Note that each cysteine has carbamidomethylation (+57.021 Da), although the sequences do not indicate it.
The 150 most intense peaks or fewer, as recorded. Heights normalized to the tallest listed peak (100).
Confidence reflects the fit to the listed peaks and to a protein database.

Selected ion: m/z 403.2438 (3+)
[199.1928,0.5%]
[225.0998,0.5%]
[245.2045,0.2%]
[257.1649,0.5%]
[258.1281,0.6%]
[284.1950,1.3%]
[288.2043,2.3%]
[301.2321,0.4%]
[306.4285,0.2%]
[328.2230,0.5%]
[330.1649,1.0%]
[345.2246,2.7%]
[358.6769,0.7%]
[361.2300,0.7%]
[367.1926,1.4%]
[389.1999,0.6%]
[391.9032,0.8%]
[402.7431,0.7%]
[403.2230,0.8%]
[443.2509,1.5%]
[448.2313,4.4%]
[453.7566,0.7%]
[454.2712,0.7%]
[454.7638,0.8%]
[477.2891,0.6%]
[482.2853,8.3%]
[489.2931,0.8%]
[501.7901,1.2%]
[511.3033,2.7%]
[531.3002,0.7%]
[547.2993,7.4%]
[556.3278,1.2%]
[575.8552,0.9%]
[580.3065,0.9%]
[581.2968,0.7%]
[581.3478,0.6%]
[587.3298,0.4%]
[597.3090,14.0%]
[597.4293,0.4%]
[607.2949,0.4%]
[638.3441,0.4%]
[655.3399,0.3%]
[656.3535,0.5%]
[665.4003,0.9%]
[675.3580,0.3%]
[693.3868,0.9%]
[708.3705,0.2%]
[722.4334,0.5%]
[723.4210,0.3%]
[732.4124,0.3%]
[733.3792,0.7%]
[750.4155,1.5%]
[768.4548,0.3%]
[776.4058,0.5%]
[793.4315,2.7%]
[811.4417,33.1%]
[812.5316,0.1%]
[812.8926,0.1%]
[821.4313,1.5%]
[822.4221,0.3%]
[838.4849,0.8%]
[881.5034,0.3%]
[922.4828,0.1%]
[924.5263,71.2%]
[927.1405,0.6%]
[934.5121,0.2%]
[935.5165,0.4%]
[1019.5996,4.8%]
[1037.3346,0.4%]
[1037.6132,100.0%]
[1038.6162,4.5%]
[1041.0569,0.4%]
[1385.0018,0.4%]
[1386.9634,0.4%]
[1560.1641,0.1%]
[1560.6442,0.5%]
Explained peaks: {"288.2043": "y2+", "345.2246": "y3+", "482.2853": "y4+", "597.3090": "y5+", "811.4417": "y6+", "924.5263": "y7+", "1037.6132": "y8+", "575.8552": "y9++", "284.1950": "b3+", "793.4315": "y6-H2O+", "453.7566": "y7-H2O++", "1019.5996": "y8-H2O+", "328.2230": "int. LK[+86.0368]", "330.1649": "int. K[+86.0368]D", "443.2509": "int. LK[+86.0368]D", "580.3065": "int. LK[+86.0368]DH", "1038.6162": "y8+ isotope"}
Candidate: GLILK[+86.0368]DHGIR [90%]
Formula: C54H94N16O15 | Error: +0.9 ppm | Cleavages seen: 8 of 9 | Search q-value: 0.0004 | Species: Mus musculus | Order not fixed by the main ion series: I9-R10

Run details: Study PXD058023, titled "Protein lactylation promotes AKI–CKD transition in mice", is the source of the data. Sample organism: Mus musculus. Recorded for this sample: material: kidney. The protease here was trypsin. Recorded on timsTOF Pro. Fragments with a clear isotope pattern were recalculated as singly charged ions.